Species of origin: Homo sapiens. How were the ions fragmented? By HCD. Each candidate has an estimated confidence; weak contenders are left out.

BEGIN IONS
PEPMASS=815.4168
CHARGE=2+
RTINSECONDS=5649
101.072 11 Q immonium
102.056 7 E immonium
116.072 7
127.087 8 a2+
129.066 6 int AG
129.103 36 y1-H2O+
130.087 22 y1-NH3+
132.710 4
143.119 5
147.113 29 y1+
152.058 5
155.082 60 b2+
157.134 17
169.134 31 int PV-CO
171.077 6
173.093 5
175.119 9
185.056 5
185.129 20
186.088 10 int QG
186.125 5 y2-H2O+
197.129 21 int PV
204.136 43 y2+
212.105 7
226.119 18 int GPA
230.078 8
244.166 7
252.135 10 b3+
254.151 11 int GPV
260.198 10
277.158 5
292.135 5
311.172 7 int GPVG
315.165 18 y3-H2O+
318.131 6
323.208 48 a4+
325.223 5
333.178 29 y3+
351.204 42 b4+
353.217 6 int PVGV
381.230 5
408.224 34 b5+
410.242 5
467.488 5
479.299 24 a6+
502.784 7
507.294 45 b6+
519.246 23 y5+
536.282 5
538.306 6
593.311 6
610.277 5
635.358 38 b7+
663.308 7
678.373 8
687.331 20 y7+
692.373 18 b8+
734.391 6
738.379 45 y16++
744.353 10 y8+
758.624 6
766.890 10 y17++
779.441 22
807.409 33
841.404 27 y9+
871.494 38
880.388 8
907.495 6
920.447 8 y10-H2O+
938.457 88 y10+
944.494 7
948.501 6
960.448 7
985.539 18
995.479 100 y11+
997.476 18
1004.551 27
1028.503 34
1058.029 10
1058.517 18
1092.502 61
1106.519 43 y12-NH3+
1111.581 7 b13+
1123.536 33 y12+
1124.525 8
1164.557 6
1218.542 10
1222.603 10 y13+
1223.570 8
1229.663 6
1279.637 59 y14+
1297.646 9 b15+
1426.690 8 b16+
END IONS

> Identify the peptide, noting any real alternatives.
#1 PGPVGVQGPPGPAGEEGK	99%